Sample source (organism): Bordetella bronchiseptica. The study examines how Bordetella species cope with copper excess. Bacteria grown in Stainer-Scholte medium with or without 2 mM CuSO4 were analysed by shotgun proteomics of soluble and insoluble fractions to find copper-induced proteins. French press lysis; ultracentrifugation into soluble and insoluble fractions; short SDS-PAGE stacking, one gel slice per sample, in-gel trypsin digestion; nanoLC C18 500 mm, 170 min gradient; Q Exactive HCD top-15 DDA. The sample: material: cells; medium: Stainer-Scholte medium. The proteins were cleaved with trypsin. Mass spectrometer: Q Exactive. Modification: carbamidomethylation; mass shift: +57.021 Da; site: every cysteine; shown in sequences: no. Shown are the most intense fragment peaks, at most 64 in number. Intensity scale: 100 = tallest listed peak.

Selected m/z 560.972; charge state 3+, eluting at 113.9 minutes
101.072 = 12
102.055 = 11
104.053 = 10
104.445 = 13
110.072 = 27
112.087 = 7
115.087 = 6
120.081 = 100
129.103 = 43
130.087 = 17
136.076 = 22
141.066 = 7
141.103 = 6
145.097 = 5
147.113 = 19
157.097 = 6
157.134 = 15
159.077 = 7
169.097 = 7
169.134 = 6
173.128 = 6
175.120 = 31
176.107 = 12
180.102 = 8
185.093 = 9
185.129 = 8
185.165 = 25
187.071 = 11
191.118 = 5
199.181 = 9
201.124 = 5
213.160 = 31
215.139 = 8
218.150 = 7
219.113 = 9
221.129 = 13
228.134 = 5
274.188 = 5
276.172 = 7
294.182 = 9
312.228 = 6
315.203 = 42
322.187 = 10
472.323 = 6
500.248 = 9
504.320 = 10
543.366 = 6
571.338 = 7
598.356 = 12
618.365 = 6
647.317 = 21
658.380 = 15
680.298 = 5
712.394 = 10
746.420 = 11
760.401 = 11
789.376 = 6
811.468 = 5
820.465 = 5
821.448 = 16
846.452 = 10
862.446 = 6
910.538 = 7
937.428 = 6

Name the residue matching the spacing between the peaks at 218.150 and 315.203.
It works out to 97.053, which fits proline (P) (residue mass 97.053).

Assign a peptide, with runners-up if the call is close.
{"ERDVFLTTEFKPAK": "high, 99%"}

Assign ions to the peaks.
102.06 = a1; 112.09 = Imm-R-NH3; 120.08 = Imm-F; 129.10 = y1-H2O; 130.09 = y1-NH3; 147.11 = y1; 201.12 = y2-NH3; 218.15 = y2; 315.20 = y3; 500.25 = b4; 647.32 = b5; 760.40 = b6; 820.47 = y7

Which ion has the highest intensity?
m/z 120.081 is Imm-F: the immonium ion of phenylalanine.

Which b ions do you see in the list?
b4, b5 and b6.